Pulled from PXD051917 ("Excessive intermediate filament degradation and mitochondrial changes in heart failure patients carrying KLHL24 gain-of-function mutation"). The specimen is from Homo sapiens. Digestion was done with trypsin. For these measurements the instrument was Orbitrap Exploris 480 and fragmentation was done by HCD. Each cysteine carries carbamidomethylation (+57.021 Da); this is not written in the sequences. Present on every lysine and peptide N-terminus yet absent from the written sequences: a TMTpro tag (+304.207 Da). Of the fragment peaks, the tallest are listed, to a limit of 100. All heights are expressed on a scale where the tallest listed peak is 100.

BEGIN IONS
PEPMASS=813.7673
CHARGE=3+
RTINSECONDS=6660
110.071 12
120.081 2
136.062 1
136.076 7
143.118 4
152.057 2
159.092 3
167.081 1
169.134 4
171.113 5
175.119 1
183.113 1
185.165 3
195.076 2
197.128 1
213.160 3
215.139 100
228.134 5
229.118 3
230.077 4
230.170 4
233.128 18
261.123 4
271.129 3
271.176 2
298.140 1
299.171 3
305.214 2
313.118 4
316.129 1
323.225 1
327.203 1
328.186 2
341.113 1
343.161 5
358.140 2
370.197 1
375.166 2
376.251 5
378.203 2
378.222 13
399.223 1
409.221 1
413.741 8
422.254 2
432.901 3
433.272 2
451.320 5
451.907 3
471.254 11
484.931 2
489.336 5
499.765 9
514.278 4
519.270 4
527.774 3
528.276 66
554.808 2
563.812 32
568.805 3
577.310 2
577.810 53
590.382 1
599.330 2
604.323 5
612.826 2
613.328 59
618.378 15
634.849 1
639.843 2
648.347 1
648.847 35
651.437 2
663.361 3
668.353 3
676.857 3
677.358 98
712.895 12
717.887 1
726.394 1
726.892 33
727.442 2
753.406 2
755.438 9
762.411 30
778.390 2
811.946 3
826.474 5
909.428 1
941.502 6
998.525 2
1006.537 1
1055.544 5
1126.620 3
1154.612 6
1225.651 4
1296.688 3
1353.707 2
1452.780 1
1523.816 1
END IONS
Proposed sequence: AIEHADGGVAAGVAVLDNPYPV - 0.99
Precursor mass error: +1.4 ppm
Explained intensity: 84%
Cleavages seen: 17 of 21
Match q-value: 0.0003
Organism: Homo sapiens
Order not fixed by the main ion series: L16-P19, P21-V22
Peak identities:
* 215.139 = y2
* 677.358 = b12++
* 528.276 = b8++
* 613.328 = b10++
* 577.810 = b9++
* 648.847 = b11++
* 726.892 = b13++
* 762.411 = b14++
* 233.128 = int. PY-CO
* 618.378 = b3
* 378.222 = b4++
* 110.071 = imm. H
* 471.254 = b6++
* 499.765 = b7++
* 755.438 = b4
* 413.741 = b5++
* 136.076 = imm. Y
* 941.502 = b6
* 1154.612 = b9
* 343.161 = int. LDN
* 604.323 = b10-H2O++
* 1055.544 = b8
* 489.336 = b2
* 171.113 = int. VA
* 376.251 = b1
* 826.474 = b5
* 228.134 = int. GVA
* 1225.651 = b10
* 143.118 = int. VA-CO
* 519.270 = b8-H2O++
* 230.077 = int. DN
* 261.123 = int. PY
* 299.171 = int. GVAA
* 229.118 = int. LD
* 811.946 = b15++
* 185.165 = int. VL-CO
* 568.805 = b9-H2O++
* 668.353 = b12-H2O++
* 1296.688 = b11
* 1126.620 = a9
* 213.160 = int. VL
* 727.442 = a4
* 1353.707 = b12
* 328.186 = int. VLD
* 639.843 = b11-H2O++
* 753.406 = b14-H2O++
* 305.214 = cleaved tag
* 375.166 = int. NPY
* 998.525 = b7
* 378.203 = y3
* 1452.780 = b13
* 399.223 = int. AVLD
* 717.887 = b13-H2O++
* 1523.816 = b14
* 327.203 = int. GVAV
* 197.128 = y2-H2O
* 590.382 = a3